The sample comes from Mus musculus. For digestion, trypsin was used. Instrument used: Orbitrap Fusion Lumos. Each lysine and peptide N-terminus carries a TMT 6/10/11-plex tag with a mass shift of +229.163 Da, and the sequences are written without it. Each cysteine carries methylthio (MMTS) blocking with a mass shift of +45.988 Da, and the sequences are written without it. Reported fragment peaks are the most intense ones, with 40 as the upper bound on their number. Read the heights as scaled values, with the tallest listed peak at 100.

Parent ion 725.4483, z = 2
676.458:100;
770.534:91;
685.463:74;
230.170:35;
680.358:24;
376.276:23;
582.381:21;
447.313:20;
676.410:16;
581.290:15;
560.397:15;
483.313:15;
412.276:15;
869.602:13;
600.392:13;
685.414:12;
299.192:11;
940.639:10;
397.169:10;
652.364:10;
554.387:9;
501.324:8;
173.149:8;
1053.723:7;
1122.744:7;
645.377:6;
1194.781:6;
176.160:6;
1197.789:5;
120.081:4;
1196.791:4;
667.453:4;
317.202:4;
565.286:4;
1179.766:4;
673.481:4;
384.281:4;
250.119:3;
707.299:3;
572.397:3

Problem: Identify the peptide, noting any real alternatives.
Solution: S[Phospho]LAVPIIAK [firm]

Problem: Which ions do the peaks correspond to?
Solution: 230.170 is intact tag, 376.276 is y1, 397.169 is b1, 412.276 is b2-H3PO4, 447.313 is y2, 483.313 is b3-H3PO4, 560.397 is y3, 581.290 is b3, 582.381 is b4-H3PO4, 652.364 is a4, 673.481 is y4, 676.458 is precursor-H3PO4 2+, 680.358 is b4, 770.534 is y5, 869.602 is y6, 940.639 is y7, 1053.723 is y8